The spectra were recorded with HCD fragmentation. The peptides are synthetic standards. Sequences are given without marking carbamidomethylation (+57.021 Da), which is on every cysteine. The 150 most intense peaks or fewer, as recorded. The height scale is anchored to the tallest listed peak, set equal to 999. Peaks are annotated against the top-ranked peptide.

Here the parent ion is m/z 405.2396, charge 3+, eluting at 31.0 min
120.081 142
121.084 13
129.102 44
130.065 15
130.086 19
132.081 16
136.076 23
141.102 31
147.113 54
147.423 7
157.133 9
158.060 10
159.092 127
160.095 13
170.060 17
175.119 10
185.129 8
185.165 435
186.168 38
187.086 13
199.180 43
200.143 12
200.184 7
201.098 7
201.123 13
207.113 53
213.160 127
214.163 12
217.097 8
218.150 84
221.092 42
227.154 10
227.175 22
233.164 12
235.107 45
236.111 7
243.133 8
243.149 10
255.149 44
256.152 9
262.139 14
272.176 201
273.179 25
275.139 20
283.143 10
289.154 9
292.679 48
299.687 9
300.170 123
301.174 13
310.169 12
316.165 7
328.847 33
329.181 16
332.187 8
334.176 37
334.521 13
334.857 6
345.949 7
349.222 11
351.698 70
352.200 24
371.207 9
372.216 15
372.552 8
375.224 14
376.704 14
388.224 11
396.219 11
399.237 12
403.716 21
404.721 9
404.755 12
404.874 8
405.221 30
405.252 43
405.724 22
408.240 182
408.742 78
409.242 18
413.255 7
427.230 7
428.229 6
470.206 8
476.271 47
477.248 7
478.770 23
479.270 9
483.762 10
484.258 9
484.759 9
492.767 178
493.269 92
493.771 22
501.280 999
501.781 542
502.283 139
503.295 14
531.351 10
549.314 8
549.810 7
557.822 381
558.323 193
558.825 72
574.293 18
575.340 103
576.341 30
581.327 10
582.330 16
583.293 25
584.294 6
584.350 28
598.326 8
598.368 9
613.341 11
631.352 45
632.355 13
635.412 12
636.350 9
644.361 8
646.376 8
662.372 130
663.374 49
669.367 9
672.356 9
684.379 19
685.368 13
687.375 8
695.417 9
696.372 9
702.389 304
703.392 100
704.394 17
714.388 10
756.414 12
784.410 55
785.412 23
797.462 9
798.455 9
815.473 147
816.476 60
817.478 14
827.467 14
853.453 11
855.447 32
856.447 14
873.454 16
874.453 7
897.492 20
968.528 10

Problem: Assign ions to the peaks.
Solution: 129.102 (y1-H2O), 130.086 (y1-NH3), 147.113 (y1), 157.133 (LA-CO internal), 159.092 (imm W), 160.095 (imm W iso1), 185.129 (LA internal), 185.165 (a2), 186.168 (a2 iso1), 201.123 (y2-NH3), 213.160 (b2), 214.163 (b2 iso1), 218.150 (y2), 272.176 (LW-CO internal), 273.179 (LW-CO internal iso1), 300.170 (LW internal), 301.174 (LW internal iso1), 329.181 (y3-H2O), 334.521 (y8+++), 334.857 (y8+++ iso1), 351.698 (y6++), 352.200 (y6++ iso1), 371.207 (WLA internal), 372.216 (y9+++), 372.552 (y9+++ iso1), 399.237 (b3), 408.240 (y7++), 408.742 (y7++ iso1), 409.242 (y7++ iso2), 413.255 (LWL internal), 492.767 (y8-NH3++), 493.269 (y8-NH3++ iso1), 493.771 (y8-NH3++ iso2), 501.280 (y8++), 501.781 (y8++ iso1), 502.283 (y8++ iso2), 503.295 (y4), 549.314 (y9-NH3++), 549.810 (y9-NH3++ iso1), 557.822 (y9++), 558.323 (y9++ iso1), 558.825 (y9++ iso2), 613.341 (y5-H2O), 631.352 (y5), 632.355 (y5 iso1), 684.379 (y6-H2O), 685.368 (y6-NH3), 702.389 (y6), 703.392 (y6 iso1), 704.394 (y6 iso2), 797.462 (y7-H2O), 815.473 (y7), 816.476 (y7 iso1), 817.478 (y7 iso2)

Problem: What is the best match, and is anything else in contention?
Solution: VLWLAQREAK
Probability: 99%